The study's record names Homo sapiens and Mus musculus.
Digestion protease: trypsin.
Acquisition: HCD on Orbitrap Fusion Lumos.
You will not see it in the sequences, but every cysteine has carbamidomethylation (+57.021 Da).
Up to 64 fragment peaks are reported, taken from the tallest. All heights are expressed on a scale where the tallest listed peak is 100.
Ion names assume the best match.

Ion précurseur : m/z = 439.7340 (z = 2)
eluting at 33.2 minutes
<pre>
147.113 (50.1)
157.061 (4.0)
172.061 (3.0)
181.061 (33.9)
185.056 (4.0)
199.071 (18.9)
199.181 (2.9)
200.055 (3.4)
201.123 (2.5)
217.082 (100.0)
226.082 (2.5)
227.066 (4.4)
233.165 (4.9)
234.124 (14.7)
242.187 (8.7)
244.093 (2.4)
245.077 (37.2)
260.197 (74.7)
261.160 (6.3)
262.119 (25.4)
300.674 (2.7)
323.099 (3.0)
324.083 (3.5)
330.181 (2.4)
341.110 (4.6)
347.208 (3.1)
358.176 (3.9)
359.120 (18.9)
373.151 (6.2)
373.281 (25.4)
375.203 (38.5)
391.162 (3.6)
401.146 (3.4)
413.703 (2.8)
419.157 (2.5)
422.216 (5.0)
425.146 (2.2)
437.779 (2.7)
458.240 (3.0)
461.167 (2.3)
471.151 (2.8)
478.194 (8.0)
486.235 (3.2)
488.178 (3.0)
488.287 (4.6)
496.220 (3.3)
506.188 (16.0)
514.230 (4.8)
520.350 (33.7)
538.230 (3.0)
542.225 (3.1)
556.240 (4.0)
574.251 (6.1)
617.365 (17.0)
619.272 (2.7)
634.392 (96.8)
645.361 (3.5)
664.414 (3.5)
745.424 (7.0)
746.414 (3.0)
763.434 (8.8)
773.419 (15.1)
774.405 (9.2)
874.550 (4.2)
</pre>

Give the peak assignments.
y1 (147.11), y2 (260.20), y3 (373.28), y4 (520.35), y5 (634.39), y6 (763.43), b2 (245.08), b3 (359.12), b4 (506.19), b5 (619.27), y2-H2O (242.19), y5-NH3 (617.37), y6-H2O (745.42), y6-NH3 (746.41), b2-H2O (227.07), b3-H2O (341.11), b4-H2O (488.18), a2 (217.08), a4 (478.19), internal-EN-H2O (226.08), internal-FI-CO (233.17), internal-NF-CO (234.12), internal-EN (244.09), internal-FI (261.16), internal-NF (262.12), internal-ENF-H2O (373.15), internal-NFI (375.20), internal-ENF (391.16), internal-NFIL (488.29)

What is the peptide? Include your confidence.
DENFILK, 99%

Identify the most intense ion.
m/z 217.082, ion a2, the first 2 residues (DE), charge 1+, minus CO.

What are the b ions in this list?
b2, b3, b4 and b5.

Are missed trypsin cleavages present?
None were missed.